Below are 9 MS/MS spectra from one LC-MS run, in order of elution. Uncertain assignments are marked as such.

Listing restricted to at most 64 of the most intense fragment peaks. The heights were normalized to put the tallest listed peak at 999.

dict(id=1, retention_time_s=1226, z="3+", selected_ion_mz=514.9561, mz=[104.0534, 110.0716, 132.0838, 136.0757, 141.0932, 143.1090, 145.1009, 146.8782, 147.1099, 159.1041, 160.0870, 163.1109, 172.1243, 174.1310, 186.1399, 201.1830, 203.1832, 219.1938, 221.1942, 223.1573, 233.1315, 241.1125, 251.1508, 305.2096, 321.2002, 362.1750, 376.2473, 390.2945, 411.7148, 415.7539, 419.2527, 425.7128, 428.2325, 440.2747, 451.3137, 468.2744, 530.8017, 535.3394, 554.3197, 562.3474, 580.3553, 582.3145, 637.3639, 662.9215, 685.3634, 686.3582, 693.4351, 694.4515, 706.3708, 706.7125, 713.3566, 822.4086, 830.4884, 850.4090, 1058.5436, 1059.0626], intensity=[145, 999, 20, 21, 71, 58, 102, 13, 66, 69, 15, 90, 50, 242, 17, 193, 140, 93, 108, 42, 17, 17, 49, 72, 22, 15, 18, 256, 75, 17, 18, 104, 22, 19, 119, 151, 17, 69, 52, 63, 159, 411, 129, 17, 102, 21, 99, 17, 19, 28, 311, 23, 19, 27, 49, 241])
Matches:
1. (+304.21)-YNMHLEK(+304.21) (confidence 0.99)
Molecular formula: C55[13C]14H111N17[15N]2O18S
Theoretical neutral mass: 1541.8486 Da
Bond coverage: 6 of 6
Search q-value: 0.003
Order not shown by the fragments: none
Labelled peaks: 451.3137 is y1; 580.3553 is y2; 693.4351 is y3; 830.4884 is y4; 415.7539 is y4(2+); 468.2744 is b1; 582.3145 is b2; 713.3566 is b3; 850.4090 is b4; 425.7128 is b4(2+); 562.3474 is y2-H2O; 1058.5436 is y6-NH3; 440.2747 is a1; 554.3197 is a2; 685.3634 is a3; 104.0534 is imm(M); 110.0716 is imm(H); 136.0757 is imm(Y); 305.2096 is whole tag

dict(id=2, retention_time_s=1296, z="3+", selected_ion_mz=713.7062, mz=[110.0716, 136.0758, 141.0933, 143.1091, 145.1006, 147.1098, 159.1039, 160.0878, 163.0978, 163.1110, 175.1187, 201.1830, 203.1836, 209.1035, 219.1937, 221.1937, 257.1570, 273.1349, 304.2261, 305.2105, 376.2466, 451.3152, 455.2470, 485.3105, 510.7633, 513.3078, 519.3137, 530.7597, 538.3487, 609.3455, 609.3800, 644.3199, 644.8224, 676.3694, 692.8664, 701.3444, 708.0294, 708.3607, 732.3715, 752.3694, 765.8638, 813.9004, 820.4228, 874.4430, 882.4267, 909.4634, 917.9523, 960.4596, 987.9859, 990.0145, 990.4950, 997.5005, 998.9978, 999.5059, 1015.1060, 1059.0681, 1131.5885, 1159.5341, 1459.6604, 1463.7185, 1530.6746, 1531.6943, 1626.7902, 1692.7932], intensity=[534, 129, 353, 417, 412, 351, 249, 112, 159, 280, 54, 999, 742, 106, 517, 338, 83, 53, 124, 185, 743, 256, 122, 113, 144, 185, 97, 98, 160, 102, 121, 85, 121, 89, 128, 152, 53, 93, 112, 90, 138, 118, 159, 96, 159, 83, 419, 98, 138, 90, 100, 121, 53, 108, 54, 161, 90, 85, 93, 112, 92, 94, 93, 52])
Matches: not identified

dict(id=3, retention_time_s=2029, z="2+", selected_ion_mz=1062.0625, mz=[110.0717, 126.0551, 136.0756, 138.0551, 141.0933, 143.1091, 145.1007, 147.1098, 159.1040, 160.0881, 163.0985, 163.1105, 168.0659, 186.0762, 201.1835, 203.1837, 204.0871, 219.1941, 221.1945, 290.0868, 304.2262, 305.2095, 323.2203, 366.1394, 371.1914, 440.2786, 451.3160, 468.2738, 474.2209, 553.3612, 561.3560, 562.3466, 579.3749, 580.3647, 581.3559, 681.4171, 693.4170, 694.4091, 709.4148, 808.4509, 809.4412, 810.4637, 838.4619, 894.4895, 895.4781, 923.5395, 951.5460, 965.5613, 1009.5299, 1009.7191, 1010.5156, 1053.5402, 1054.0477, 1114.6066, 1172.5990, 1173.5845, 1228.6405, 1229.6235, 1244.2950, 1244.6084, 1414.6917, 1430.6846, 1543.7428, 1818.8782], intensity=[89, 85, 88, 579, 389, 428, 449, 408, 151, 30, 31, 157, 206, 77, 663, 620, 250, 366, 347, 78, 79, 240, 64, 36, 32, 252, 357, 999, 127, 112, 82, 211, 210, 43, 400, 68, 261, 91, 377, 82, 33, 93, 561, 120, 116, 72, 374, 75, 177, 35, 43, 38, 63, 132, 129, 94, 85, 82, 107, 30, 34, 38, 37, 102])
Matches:
1. (+304.21)-YLQEIYNSN(+0.98)NQK(+304.21) (confidence 0.75)
2. (+304.21)-YLQEIYN(+0.98)SNNQK(+304.21) (confidence 0.15)
3. (+304.21)-YLQEIYNSNN(+0.98)QK(+304.21) (confidence 0.05)
These differ only in where the modification sits.
Labelled peaks, taking the likeliest candidate: 451.3160 is y1; 579.3749 is y2; 693.4170 is y3; 808.4509 is y4; 895.4781 is y5; 1009.5299 is y6; 1172.5990 is y7; 1414.6917 is y9; 468.2738 is b1; 581.3559 is b2; 709.4148 is b3; 838.4619 is b4; 951.5460 is b5; 1114.6066 is b6; 1228.6405 is b7; 1430.6846 is b9; 562.3466 is y2-NH3; 440.2786 is a1; 553.3612 is a2; 681.4171 is a3; 810.4637 is a4; 1053.5402 is p-NH3(2+); 371.1914 is internal LQE; 136.0756 is imm(Y); 305.2095 is whole tag; 1054.0477 is p-NH3(2+) M+1

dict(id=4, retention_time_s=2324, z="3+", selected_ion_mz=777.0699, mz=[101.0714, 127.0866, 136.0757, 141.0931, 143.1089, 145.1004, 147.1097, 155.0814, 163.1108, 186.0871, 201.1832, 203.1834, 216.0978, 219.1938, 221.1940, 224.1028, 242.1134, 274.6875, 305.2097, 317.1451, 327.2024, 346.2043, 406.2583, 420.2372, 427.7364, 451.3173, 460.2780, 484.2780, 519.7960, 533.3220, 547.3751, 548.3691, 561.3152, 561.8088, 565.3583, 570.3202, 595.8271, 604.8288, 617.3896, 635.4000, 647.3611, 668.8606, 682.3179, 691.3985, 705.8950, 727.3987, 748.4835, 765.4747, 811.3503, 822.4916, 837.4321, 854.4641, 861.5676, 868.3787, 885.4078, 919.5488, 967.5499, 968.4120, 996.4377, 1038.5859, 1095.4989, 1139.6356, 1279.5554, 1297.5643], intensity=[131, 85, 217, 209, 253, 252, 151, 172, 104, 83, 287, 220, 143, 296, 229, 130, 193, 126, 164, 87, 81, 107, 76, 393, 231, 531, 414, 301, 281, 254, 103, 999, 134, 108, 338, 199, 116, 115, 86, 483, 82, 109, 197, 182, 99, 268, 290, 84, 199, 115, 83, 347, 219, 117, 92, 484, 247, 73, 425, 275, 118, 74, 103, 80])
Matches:
1. [+304.2054]-DIC[+45.9877]EGQVN[+0.9840]SLPGSINK[+304.2054] (confidence 0.85)
2. something unlisted (confidence 0.15)
Labelled peaks: 451.3173 is y1; 565.3583 is y2; 765.4747 is y4; 822.4916 is y5; 919.5488 is y6; 460.2780 is y6(2+); 420.2372 is b1; 533.3220 is b2; 682.3179 is b3; 811.3503 is b4; 868.3787 is b5; 996.4377 is b6; 1095.4989 is b7; 1297.5643 is b9; 1279.5554 is b9-H2O; 224.1028 is internal PGS-H2O; 242.1134 is internal PGS; 101.0714 is imm(Q); 305.2097 is whole tag

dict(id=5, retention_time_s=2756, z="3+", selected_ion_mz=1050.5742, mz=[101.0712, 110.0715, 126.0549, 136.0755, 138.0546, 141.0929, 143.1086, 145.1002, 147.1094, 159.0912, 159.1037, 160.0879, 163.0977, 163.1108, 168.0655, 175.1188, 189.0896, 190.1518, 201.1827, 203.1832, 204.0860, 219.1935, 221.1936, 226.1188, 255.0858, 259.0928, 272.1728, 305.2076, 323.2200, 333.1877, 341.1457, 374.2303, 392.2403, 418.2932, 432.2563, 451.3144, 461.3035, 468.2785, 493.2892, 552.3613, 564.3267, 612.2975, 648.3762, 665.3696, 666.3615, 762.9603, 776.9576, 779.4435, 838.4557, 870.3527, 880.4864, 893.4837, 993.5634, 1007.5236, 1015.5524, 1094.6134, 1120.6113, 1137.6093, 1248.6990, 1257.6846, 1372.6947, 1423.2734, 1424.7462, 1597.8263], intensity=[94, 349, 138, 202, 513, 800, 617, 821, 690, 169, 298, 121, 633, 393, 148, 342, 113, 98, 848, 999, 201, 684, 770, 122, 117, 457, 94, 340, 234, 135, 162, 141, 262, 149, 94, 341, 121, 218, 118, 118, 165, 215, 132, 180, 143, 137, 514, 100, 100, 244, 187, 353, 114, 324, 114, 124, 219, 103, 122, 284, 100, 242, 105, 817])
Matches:
1. (+304.21)-STATIN(+0.98)NIK(+304.21)PGADYTITLYAVTGR (confidence 0.98)
Molecular formula: C126[13C]14H229N35[15N]2O44
Theoretical neutral mass: 3148.7230 Da
Bond coverage: 18 of 23
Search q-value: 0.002
Order not shown by the fragments: I5-N6, P10-A12, Y19-A20, T22-G23
Labelled peaks: 175.1188 is y1; 333.1877 is y3; 432.2563 is y4; 666.3615 is y6; 779.4435 is y7; 880.4864 is y8; 993.5634 is y9; 1094.6134 is y10; 1257.6846 is y11; 1372.6947 is y12; 1597.8263 is y15; 1015.5524 is y16(2+); 392.2403 is b1; 493.2892 is b2; 564.3267 is b3; 665.3696 is b4; 893.4837 is b6; 1007.5236 is b7; 1120.6113 is b8; 776.9576 is b9(2+); 226.1188 is internal PGA; 341.1457 is internal PGAD; 136.0755 is imm(Y)

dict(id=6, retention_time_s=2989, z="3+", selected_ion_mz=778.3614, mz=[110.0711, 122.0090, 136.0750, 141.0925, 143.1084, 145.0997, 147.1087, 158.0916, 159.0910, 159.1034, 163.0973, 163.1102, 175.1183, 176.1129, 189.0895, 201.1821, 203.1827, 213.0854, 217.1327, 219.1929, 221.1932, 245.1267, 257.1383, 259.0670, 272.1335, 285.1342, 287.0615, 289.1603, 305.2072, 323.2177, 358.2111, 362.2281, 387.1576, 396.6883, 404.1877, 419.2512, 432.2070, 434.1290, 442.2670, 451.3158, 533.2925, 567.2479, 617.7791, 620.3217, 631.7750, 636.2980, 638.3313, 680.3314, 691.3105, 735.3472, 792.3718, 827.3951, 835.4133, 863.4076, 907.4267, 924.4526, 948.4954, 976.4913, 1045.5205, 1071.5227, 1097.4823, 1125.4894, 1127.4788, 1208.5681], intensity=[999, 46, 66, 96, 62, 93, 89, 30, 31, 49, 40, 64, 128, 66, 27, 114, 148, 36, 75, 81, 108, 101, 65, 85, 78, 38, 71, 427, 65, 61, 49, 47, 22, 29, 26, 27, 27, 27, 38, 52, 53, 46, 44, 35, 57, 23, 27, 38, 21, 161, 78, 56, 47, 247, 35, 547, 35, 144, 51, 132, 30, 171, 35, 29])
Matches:
1. [+304.2054]-GGNSN[+0.9840]GALC[+45.9877]HFPFLYN[+0.9840]NR (confidence 0.90)
Labelled peaks: 175.1183 is y1; 289.1603 is y2; 404.1877 is y3; 567.2479 is y4; 680.3314 is y5; 827.3951 is y6; 924.4526 is y7; 1071.5227 is y8; 1208.5681 is y9; 362.2281 is b1; 419.2512 is b2; 533.2925 is b3; 620.3217 is b4; 735.3472 is b5; 792.3718 is b6; 863.4076 is b7; 976.4913 is b8; 1125.4894 is b9; 631.7750 is b10(2+); 158.0916 is y1-NH3; 272.1335 is y2-NH3; 387.1576 is y3-NH3; 907.4267 is y7-NH3; 835.4133 is a7; 948.4954 is a8; 217.1327 is internal FP-CO; 245.1267 is internal FP; 257.1383 is internal HF-CO; 259.0670 is internal C[+45.9877]H-CO; 285.1342 is internal HF; 287.0615 is internal C[+45.9877]H; 358.2111 is internal PFL; 434.1290 is internal C[+45.9877]HF; 636.2980 is internal PFLYN[+0.9840]; 110.0711 is imm(H); 136.0750 is imm(Y); 305.2072 is whole tag

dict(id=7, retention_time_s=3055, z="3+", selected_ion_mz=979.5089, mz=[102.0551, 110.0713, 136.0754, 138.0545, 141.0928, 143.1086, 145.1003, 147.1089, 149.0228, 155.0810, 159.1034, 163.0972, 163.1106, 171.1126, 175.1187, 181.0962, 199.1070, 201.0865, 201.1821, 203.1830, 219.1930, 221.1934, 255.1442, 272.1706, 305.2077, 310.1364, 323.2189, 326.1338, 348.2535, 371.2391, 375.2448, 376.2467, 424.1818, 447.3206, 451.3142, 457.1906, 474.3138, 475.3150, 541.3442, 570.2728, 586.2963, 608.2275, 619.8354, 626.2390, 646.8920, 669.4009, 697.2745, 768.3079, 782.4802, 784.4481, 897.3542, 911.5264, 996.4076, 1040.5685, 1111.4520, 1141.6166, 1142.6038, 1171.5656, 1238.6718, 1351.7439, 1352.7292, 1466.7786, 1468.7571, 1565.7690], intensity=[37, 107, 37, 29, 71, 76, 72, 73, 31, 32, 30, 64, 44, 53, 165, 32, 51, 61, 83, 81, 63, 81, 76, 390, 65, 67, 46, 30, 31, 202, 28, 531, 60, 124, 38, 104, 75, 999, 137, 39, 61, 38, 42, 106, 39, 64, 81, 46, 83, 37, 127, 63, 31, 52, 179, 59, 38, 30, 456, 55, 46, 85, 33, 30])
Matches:
1. (+304.21)-AVPPN(+0.98)N(+0.98)SNAAEVDLPTEELQGLVPR (confidence 0.50)
2. (+304.21)-AVPPN(+0.98)NSN(+0.98)AAEVDLPTEELQGLVPR (confidence 0.45)
These differ only in where the modification sits.
Labelled peaks, taking the likeliest candidate: 175.1187 is y1; 272.1706 is y2; 371.2391 is y3; 541.3442 is y5; 669.4009 is y6; 782.4802 is y7; 911.5264 is y8; 1040.5685 is y9; 1141.6166 is y10; 1238.6718 is y11; 619.8354 is y11(2+); 1351.7439 is y12; 1466.7786 is y13; 376.2467 is b1; 475.3150 is b2; 784.4481 is b5; 255.1442 is y2-NH3; 348.2535 is a1; 447.3206 is a2; 1468.7571 is p(2+); 171.1126 is internal GL; 181.0962 is internal PT-H2O; 199.1070 is internal PT; 201.0865 is internal AE; 310.1364 is internal PPN(+0.98); 457.1906 is internal PTEE; 570.2728 is internal PTEEL; 626.2390 is internal PPN(+0.98)N(+0.98)SN; 102.0551 is imm(E)

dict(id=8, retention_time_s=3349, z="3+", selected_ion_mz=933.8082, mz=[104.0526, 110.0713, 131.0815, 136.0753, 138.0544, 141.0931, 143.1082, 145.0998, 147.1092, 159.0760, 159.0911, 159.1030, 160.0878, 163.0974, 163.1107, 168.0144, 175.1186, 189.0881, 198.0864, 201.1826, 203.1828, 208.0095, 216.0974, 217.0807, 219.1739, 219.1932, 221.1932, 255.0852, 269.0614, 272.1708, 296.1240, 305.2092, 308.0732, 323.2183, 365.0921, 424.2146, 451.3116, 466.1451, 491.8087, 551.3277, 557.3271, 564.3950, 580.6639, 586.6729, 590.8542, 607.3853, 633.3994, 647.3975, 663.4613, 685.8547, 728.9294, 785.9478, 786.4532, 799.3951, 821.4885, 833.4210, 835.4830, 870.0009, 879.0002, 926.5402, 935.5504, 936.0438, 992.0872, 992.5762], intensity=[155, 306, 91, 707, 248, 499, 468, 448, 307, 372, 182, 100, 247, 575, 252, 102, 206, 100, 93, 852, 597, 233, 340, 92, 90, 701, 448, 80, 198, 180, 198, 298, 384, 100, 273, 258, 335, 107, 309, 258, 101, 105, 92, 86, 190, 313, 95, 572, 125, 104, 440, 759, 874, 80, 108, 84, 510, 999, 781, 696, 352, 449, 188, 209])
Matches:
1. [+304.2054]-STGK[+304.2054]PTLYNVSLIMSDTGGTC[+45.9877] (confidence 0.90)
Labelled peaks: 168.0144 is y1; 269.0614 is y2; 491.8087 is b4(2+); 590.8542 is b6(2+); 647.3975 is b7(2+); 728.9294 is b8(2+); 785.9478 is b9(2+); 835.4830 is b10(2+); 879.0002 is b11(2+); 935.5504 is b12(2+); 992.0872 is b13(2+); 308.0732 is y3-H2O; 365.0921 is y4-H2O; 466.1451 is y5-H2O; 870.0009 is b11-H2O(2+); 926.5402 is b12-H2O(2+); 198.0864 is internal TGG-H2O; 216.0974 is internal TGG; 104.0526 is imm(M); 136.0753 is imm(Y); 305.2092 is whole tag; 786.4532 is b9(2+) M+1; 936.0438 is b12(2+) M+1

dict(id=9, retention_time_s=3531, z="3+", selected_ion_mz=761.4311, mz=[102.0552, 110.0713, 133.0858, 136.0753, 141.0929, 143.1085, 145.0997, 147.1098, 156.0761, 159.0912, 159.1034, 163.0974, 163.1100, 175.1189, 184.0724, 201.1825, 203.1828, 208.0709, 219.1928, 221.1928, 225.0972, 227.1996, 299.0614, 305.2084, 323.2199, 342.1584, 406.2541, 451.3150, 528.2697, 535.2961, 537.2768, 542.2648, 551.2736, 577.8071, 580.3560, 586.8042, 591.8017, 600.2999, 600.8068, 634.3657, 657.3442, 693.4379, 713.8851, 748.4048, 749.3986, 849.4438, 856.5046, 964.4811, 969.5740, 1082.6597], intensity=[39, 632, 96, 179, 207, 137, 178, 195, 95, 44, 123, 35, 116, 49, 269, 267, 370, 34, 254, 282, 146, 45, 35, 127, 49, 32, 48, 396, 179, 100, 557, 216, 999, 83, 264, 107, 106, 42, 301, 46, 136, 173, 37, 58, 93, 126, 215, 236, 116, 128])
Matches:
1. (+304.21)-TEVNTN(+0.98)HVLIYIEK(+304.21) (confidence 0.90)
2. (+304.21)-TEVN(+0.98)TNHVLIYIEK(+304.21) (confidence 0.05)
These differ only in where the modification sits.
Molecular formula: C89[13C]14H168N24[15N]2O31
Theoretical neutral mass: 2281.2779 Da
Bond coverage: 13 of 13
Order not shown by the fragments: none
Labelled peaks, taking the likeliest candidate: 451.3150 is y1; 580.3560 is y2; 693.4379 is y3; 856.5046 is y4; 969.5740 is y5; 1082.6597 is y6; 406.2541 is b1; 535.2961 is b2; 634.3657 is b3; 748.4048 is b4; 849.4438 is b5; 964.4811 is b6; 551.2736 is b7(2+); 600.8068 is b8(2+); 657.3442 is b9(2+); 713.8851 is b10(2+); 542.2648 is b7-H2O(2+); 591.8017 is b8-H2O(2+); 102.0552 is imm(E); 110.0713 is imm(H); 136.0753 is imm(Y); 305.2084 is whole tag

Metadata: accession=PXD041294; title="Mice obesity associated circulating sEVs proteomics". Experimental condition: organism: Mus musculus; strain: C57BL/6; material: circulating small extracellular vesicles from blood; extract: ultracentrifugation-purified small extracellular vesicles, tryptic peptides; diet: control diet and high fat diet samples mixed (iTRAQ). Digested with trypsin. The data come from Q Exactive.